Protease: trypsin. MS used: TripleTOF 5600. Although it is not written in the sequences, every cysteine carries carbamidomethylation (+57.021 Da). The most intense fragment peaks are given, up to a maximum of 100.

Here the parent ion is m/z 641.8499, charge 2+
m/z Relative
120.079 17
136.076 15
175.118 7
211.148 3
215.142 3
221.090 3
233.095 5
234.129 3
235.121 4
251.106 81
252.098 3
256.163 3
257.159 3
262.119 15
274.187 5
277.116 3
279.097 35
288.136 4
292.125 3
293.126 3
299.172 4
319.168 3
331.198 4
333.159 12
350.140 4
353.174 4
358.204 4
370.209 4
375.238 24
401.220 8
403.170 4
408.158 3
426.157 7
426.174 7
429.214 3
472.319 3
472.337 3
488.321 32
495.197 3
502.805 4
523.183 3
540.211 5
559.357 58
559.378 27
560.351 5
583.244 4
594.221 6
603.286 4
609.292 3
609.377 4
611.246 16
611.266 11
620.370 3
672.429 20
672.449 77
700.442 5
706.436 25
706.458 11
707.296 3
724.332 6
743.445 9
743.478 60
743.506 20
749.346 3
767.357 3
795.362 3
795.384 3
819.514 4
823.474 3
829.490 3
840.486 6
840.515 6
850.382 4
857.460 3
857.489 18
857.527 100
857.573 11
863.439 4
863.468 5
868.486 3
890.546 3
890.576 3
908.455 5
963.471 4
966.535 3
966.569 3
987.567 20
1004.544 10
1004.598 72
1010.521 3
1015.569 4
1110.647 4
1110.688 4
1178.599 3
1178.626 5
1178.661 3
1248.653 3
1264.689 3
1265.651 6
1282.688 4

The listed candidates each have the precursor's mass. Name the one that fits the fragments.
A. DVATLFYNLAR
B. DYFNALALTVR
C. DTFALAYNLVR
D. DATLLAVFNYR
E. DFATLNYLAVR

B. Match counts for b and y ions: 1 for A, 17 for B, 2 for C, 1 for D and 2 for E.

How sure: confident
Peak assignments:
| m/z | ion |
|---|---|
| 120.079 | imm F |
| 136.076 | imm Y |
| 175.118 | y1 |
| 215.142 | int(LT) |
| 251.106 | a2 |
| 257.159 | y2-NH3 |
| 262.119 | int(FN) |
| 274.187 | y2 |
| 279.097 | b2 |
| 299.172 | int(NAL) |
| 333.159 | int(FNA) |
| 358.204 | y3-NH3 |
| 370.209 | int(NALA) |
| 375.238 | y3 |
| 408.158 | b3-H2O |
| 426.174 | b3 |
| 488.321 | y4 |
| 502.805 | y9 2+ |
| 523.183 | b4-NH3 |
| 540.211 | b4 |
| 559.357 | y5 |
| 594.221 | b5-NH3 |
| 611.246 | b5 |
| 672.449 | y6 |
| 707.296 | b6-NH3 |
| 724.332 | b6 |
| 743.478 | y7 |
| 795.362 | b7 |
| 840.486 | y8-NH3 |
| 857.527 | y8 |
| 908.455 | b8 |
| 987.567 | y9-NH3 |
| 1004.598 | y9 |
| 1282.688 | parent |